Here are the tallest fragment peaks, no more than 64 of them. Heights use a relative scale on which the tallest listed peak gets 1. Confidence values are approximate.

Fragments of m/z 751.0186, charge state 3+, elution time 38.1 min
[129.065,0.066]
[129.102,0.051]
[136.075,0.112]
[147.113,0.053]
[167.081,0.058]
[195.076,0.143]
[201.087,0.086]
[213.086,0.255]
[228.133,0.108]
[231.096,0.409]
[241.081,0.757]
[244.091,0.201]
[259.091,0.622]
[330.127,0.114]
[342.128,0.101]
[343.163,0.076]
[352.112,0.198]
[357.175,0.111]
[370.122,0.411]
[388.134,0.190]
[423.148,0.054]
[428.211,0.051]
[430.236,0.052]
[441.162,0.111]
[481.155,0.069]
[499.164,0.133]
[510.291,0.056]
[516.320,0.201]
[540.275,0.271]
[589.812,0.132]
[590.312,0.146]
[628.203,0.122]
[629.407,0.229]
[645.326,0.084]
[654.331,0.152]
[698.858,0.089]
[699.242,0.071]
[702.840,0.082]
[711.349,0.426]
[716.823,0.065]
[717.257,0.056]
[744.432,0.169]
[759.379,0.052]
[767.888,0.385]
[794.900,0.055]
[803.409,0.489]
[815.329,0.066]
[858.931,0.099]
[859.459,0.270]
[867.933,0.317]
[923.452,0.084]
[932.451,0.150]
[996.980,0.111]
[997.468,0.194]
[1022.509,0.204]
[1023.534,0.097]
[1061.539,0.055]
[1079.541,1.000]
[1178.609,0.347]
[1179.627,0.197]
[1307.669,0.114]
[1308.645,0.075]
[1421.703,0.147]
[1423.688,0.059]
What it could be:
1. EEEEEALNEVGYDDLGGVRK: high
Theoretical neutral mass: 2250.0288 Da
Error: +2.3 ppm
From protein: Transitional endoplasmic reticulum ATPase homolog 2 (cdc-48.2, P54812)
Location: 197-216
Protein's organism: Caenorhabditis elegans
Observed mass: 2250.034 Da
Peak identities:
[129.065,0.066] [?]
[129.102,0.051] [y1-H2O]
[136.075,0.112] [imm(Y)]
[147.113,0.053] [y1]
[167.081,0.058] [?]
[195.076,0.143] [?]
[201.087,0.086] [internal-EA]
[213.086,0.255] [?]
[228.133,0.108] [internal-LN]
[231.096,0.409] [a2]
[241.081,0.757] [b2-H2O]
[244.091,0.201] [internal-NE]
[259.091,0.622] [b2]
[330.127,0.114] [internal-EEA]
[342.128,0.101] [?]
[343.163,0.076] [?]
[352.112,0.198] [?]
[357.175,0.111] [internal-LNE]
[370.122,0.411] [b3-H2O]
[388.134,0.190] [b3]
[423.148,0.054] [?]
[428.211,0.051] [internal-EALN]
[430.236,0.052] [y8^2]
[441.162,0.111] [?]
[481.155,0.069] [?]
[499.164,0.133] [b4-H2O]
[510.291,0.056] [?]
[516.320,0.201] [y5]
[540.275,0.271] [y10^2]
[589.812,0.132] [y11^2]
[590.312,0.146] [y11^2 13C]
[628.203,0.122] [b5-H2O]
[629.407,0.229] [y6]
[645.326,0.084] [y12-H2O^2]
[654.331,0.152] [y12^2]
[698.858,0.089] [?]
[699.242,0.071] [b6-H2O]
[702.840,0.082] [y13-NH3^2]
[711.349,0.426] [y13^2]
[716.823,0.065] [?]
[717.257,0.056] [b6]
[744.432,0.169] [y7]
[759.379,0.052] [y14-NH3^2]
[767.888,0.385] [y14^2]
[794.900,0.055] [y15-NH3^2]
[803.409,0.489] [y15^2]
[815.329,0.066] [?]
[858.931,0.099] [y16-H2O^2]
[859.459,0.270] [y8]
[867.933,0.317] [y16^2]
[923.452,0.084] [y17-H2O^2]
[932.451,0.150] [y17^2]
[996.980,0.111] [y18^2]
[997.468,0.194] [?]
[1022.509,0.204] [y9]
[1023.534,0.097] [?]
[1061.539,0.055] [y10-H2O]
[1079.541,1.000] [y10]
[1178.609,0.347] [y11]
[1179.627,0.197] [?]
[1307.669,0.114] [y12]
[1308.645,0.075] [?]
[1421.703,0.147] [y13]
[1423.688,0.059] [?]

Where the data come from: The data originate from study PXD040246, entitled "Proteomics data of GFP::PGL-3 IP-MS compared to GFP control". Organism(s): Caenorhabditis elegans. Sample details: material: embryos; treatment: heat stress (26 °C); extract: GFP-Trap immunoprecipitation. Enzyme: trypsin. Peptides were fragmented with HCD and the spectra were recorded on Orbitrap Exploris 480.